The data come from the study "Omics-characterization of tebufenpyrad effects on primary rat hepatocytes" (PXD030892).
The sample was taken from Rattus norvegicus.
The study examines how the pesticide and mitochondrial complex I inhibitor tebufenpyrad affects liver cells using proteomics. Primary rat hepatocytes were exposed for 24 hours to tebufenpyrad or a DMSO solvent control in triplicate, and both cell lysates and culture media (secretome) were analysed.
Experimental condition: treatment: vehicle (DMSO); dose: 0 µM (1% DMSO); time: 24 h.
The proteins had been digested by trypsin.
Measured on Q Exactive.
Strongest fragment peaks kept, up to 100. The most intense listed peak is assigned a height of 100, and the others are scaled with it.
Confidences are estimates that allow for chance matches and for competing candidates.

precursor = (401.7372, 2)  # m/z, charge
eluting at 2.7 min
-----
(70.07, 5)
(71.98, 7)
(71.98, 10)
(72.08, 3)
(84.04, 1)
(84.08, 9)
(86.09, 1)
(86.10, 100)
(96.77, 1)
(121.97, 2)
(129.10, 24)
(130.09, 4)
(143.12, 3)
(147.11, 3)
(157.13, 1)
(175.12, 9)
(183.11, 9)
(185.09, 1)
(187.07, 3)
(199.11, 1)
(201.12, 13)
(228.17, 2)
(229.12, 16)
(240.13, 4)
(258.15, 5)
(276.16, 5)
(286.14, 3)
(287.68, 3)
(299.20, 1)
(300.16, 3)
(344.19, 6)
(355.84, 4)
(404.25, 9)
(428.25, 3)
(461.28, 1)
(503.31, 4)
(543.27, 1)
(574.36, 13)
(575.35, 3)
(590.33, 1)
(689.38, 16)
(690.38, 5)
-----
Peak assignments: 86.10 imm L/I, 129.10 y1-H2O, 689.38 y6, 229.12 b2, 574.36 y5, 201.12 a2, 84.08 imm K-NH3, 404.25 y3, 276.16 y2, 258.15 y2-H2O, 503.31 y4, 130.09 y1-NH3, 287.68 y5++, 428.25 int(AVKE), 72.08 imm V, 147.11 y1, 300.16 b3, 286.14 int(DAV), 187.07 int(DA), 228.17 int(VK), 84.04 imm E-H2O
ID: LDAVKEK
How sure: very high
Mods: none
Chemical formula: C35H63N9O12
Explained intensity: 76%
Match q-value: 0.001
Protein: Albumin (Alb, P02770)
Position in protein: 206-212
Protein's organism: Rattus norvegicus
Order taken from the database: none